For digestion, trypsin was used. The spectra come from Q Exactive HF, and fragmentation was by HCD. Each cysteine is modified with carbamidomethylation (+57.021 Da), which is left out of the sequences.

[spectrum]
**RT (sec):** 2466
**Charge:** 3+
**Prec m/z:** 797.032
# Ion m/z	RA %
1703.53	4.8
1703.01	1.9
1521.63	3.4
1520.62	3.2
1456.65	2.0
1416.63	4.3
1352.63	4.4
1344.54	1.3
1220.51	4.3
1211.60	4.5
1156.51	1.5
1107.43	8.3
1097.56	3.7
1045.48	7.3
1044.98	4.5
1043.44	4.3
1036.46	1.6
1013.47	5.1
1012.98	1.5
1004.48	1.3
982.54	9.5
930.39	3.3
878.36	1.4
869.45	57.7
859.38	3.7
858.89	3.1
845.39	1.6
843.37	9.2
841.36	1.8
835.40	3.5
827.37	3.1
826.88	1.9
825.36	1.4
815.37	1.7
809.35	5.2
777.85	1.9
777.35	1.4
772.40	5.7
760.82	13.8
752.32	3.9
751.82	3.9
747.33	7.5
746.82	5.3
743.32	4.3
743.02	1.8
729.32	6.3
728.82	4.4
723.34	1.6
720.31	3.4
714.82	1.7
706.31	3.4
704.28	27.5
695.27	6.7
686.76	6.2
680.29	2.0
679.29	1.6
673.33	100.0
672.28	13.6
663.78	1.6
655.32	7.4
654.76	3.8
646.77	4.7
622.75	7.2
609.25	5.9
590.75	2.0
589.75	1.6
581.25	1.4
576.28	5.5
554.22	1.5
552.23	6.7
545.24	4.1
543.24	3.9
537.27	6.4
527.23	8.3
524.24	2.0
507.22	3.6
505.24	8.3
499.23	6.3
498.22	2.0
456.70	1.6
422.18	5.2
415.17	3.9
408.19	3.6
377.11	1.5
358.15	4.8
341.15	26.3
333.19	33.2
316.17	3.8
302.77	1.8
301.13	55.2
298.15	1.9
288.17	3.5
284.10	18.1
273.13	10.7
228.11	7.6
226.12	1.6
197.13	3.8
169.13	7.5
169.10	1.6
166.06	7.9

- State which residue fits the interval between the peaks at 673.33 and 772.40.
  Here the gap is 99.07, a match for valine (V) with its residue mass of 99.07.

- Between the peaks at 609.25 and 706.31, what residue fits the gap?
  Gap: 97.06 | Match: proline (P) | Residue mass: 97.05

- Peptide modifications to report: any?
  Yes. Modification(s): oxidation on M11.

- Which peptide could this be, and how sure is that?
  * YHGGHGPHSTM[Oxidation]NDLPVPAGDWK | 0.99

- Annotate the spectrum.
  y2 333.19 | y4 505.24 | y5 576.28 | y6 673.33 | y7 772.40 | y8 869.45 | y9 982.54 | y10 1097.56 | y11 1211.60 | y20^2 1044.98 | b2 301.13 | b3 358.15 | b4 415.17 | b5 552.23 | b6 609.25 | b7 706.31 | b8 843.37 | b8^2 422.18 | b9 930.39 | b11^2 589.75 | b12^2 646.77 | b13^2 704.28 | b14 1520.62 | b14^2 760.82 | b15^2 809.35 | b16^2 858.89 | y2-NH3 316.17 | y6-H2O 655.32 | y20-CH4SO^2 1012.98 | y20-NH3^2 1036.46 | b8-H2O 825.36 | b9-H2O^2 456.70 | b10-H2O^2 507.22 | b13-H2O^2 695.27 | b14-H2O^2 751.82 | a2 273.13 | a5 524.24 | a8 815.37 | int PA 169.10 | int PV-CO 169.13 | int PV 197.13 | int PAG 226.12 | int PAGD 341.15 | int M[Oxidation]ND 377.11 | int PAGDW 527.23 | int PVPAGD 537.27 | b14-H2O^2 isotope 752.32 | b16^2 isotope 859.38 | y20^2 isotope 1045.48 | b14 isotope 1521.63

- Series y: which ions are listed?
  y2, y4, y5, y6, y7, y8, y9, y10, y11 and y20.

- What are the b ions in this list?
  b2, b3, b4, b5, b6, b7, b8, b9, b11, b12, b13, b14, b15 and b16.